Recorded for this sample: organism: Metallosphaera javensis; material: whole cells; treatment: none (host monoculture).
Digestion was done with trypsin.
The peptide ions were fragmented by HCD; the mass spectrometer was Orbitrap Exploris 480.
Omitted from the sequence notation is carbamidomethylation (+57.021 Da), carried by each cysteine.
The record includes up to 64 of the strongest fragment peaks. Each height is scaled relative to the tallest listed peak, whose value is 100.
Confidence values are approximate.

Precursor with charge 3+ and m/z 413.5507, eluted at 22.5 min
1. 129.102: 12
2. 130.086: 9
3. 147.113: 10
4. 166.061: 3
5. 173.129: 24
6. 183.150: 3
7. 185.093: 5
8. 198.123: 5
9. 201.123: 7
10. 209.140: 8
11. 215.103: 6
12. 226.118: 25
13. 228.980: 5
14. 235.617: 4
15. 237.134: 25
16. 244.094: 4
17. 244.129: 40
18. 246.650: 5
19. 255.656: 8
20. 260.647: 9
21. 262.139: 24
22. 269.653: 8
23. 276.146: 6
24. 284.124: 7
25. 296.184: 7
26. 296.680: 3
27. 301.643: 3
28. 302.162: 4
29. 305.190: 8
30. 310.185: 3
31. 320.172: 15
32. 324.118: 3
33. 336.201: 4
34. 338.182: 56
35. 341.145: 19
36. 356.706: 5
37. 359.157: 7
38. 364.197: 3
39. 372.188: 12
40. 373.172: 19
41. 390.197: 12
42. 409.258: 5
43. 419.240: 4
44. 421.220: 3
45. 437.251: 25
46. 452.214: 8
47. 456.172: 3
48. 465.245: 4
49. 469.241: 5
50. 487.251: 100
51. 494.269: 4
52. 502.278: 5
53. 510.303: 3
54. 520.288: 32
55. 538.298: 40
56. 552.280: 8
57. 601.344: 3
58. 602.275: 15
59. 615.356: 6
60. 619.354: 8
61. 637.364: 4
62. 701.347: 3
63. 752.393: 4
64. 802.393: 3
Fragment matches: 147.113 [y(1) +K], 262.139 [y(2) +D], 390.197 [y(3) +Q], 487.251 [y(4) +P], 244.129 [y(4)++], 602.275 [y(5) +D], 301.643 [y(5)++], 701.347 [y(6) +V], 802.393 [y(7) +T], 201.123 [b(2) +TV], 338.182 [b(3) +H], 437.251 [b(4) +V], 538.298 [b(5) +T], 269.653 [b(5)++], 637.364 [b(6) +V], 752.393 [b(7) +D], 129.102 [y(1)-H2O], 130.086 [y(1)-NH3], 372.188 [y(3)-H2O], 373.172 [y(3)-NH3], 469.241 [y(4)-H2O], 235.617 [y(4)-NH3++], 320.172 [b(3)-H2O], 419.240 [b(4)-H2O], 520.288 [b(5)-H2O], 260.647 [b(5)-H2O++], 619.354 [b(6)-H2O], 173.129 [a(2)], 310.185 [a(3)], 409.258 [a(4)], 510.303 [a(5)], 198.123 [PQ-CO internal], 209.140 [VH-CO internal], 215.103 [VD internal], 226.118 [PQ internal], 237.134 [VH internal], 244.094 [QD internal], 336.201 [VHV internal], 341.145 [DPQ internal], 456.172 [DPQD internal]
Possible peptides: {"TVHVTVDPQDK": "near certain, 99%"}
Elemental formula: C53H87N15O19; Theoretical neutral mass: 1237.6303 Da; Error: +0.0 ppm; Matched intensity: 83%; Cleavages seen: 9 of 10; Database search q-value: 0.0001; Order not shown by the fragments: T1-V2